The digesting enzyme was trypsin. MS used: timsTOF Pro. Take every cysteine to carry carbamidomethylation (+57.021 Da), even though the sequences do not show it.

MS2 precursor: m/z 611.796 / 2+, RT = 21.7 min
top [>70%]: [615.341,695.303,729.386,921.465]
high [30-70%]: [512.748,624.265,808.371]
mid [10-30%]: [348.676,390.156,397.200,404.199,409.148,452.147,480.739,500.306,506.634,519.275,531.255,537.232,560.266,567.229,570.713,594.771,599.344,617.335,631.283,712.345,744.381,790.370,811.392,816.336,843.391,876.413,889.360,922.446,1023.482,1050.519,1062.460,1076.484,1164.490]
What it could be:
- ATELLASENM(+15.99)K - very strong, 99%
Monoisotopic mass: 1221.5911 Da
Share of listed intensity explained: 38%
Bond coverage: 7 of 10
Observed mass: 1221.577 Da
Residues whose order the peaks leave open: A1-T2, E8-M10
Peak annotations: 537.232 y4 | 560.266 y5-CH4SO | 599.344 b6 | 624.265 y5 | 695.303 y6 | 790.370 y7-H2O | 808.371 y7 | 921.465 y8 | 1050.519 y9 | 1076.484 b10